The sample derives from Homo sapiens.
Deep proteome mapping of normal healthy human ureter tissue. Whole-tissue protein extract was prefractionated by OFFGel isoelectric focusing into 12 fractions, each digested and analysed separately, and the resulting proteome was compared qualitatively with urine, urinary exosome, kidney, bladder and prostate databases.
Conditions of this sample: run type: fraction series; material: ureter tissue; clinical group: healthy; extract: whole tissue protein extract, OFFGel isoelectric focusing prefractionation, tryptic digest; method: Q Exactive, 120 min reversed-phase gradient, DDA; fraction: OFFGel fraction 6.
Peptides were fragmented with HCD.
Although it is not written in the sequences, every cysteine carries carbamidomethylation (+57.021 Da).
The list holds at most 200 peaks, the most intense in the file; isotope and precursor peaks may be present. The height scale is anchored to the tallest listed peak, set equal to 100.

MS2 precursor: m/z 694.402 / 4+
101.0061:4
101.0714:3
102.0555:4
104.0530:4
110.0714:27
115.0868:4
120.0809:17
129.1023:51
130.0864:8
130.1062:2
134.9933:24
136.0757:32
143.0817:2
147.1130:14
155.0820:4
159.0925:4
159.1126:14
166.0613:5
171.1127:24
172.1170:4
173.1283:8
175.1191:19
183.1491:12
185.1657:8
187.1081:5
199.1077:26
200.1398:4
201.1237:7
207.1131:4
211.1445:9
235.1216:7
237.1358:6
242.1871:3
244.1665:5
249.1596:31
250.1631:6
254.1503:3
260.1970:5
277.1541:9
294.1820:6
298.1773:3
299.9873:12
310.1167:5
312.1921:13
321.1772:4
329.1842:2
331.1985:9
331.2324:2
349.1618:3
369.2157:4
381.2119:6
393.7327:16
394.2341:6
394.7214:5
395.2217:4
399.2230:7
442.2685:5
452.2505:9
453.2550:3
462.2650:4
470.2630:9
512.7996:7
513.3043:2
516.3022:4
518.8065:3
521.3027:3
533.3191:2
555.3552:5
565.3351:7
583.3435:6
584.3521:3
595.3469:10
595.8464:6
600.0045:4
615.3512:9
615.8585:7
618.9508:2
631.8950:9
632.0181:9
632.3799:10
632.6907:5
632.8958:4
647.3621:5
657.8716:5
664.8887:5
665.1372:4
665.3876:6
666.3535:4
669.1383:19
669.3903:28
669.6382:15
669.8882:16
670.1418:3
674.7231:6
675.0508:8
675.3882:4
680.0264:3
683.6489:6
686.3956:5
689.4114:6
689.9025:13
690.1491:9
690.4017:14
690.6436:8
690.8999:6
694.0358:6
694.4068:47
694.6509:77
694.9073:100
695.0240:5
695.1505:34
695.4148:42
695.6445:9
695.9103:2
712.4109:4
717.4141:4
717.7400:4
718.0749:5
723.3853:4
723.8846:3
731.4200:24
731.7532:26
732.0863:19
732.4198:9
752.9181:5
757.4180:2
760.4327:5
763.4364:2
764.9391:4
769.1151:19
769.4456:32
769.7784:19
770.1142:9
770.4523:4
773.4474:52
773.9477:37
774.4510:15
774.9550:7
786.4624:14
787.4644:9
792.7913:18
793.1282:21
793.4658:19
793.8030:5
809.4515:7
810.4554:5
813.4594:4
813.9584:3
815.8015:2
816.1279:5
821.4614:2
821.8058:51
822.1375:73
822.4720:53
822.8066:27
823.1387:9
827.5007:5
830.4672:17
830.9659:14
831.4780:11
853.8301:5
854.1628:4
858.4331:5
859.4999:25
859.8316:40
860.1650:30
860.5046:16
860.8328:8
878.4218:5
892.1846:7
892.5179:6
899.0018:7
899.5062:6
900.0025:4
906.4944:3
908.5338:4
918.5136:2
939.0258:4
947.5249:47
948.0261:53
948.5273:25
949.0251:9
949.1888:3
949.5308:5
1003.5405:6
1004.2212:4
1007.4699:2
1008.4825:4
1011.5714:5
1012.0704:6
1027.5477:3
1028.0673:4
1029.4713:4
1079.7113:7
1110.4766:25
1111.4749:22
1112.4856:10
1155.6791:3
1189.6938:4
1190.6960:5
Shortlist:
- TPLSALGLKPHNPADILLHPTGVTRR, confident
Molecular formula: C124H208N38O34
Calculated mass: 2773.5715 Da
Residues whose order the peaks leave open: P13-D15, T21-R25
Ions assigned: 110.07 is immonium H | 171.11 is a2 | 172.12 is a2 iso1 | 173.13 is int. LS-CO | 175.12 is y1 | 183.15 is int. PL-CO | 199.11 is b2 | 201.12 is int. LS | 211.14 is int. PL | 242.19 is int. LK | 294.18 is b3-H2O | 298.18 is int. PLS | 312.19 is b3 | 329.18 is int. SALG | 349.16 is int. PHN | 369.22 is int. PLSA | 381.21 is b4-H2O | 393.73 is y7++ | 394.23 is y7++ iso1 | 399.22 is b4 | 442.27 is a5 | 452.25 is b5-H2O | 453.26 is b5-H2O iso1 | 462.27 is y8++ | 470.26 is b5 | 518.81 is y9++ | 565.34 is b6-H2O | 583.34 is b6 | 584.35 is b6 iso1 | 615.35 is b12++ | 615.86 is b12++ iso1 | 631.90 is y11++ | 632.02 is y17+++ | 669.14 is y25++++ | 669.39 is y25++++ iso1 | 669.64 is y25++++ iso2 | 669.89 is y25++++ iso3 | 674.72 is y18+++ | 689.41 is y6 | 689.90 is prec-H2O++++ | 690.15 is prec-NH3++++ | 690.40 is b14-H2O++ | 690.90 is b14-H2O++ iso1 | 712.41 is y19+++ | 731.42 is y20+++ | 731.75 is y20+++ iso1 | 732.09 is y20+++ iso2 | 732.42 is y20+++ iso3 | 764.94 is y14-NH3++ | 769.12 is y21+++ | 769.45 is y21+++ iso1 | 769.78 is y21+++ iso2 | 770.11 is y21+++ iso3 | 773.45 is y14++ | 773.95 is y14++ iso1 | 774.45 is y14++ iso2 | 774.96 is y14++ iso3 | 786.46 is y7 | 787.46 is y7 iso1 | 792.79 is y22+++ | 793.13 is y22+++ iso1 | 793.47 is y22+++ iso2 | 793.80 is y22+++ iso3 | 813.46 is b16++ | 813.96 is b16++ iso1 | 821.46 is y15-H2O++ | 821.81 is y23+++ | 822.14 is y23+++ iso1 | 822.47 is y23+++ iso2 | 822.81 is y23+++ iso3 | 830.47 is y15++ | 830.97 is y15++ iso1 | 859.50 is y24+++ | 859.83 is y24+++ iso1 | 860.17 is y24+++ iso2 | 860.50 is y24+++ iso3 | 899.00 is y16++ | 899.51 is y16++ iso1 | 900.00 is y16++ iso2 | 906.49 is y8-NH3 | 947.52 is y17++ | 948.03 is y17++ iso1 | 948.53 is y17++ iso2 | 949.03 is y17++ iso3 | 1011.57 is y18++ | 1012.07 is y18++ iso1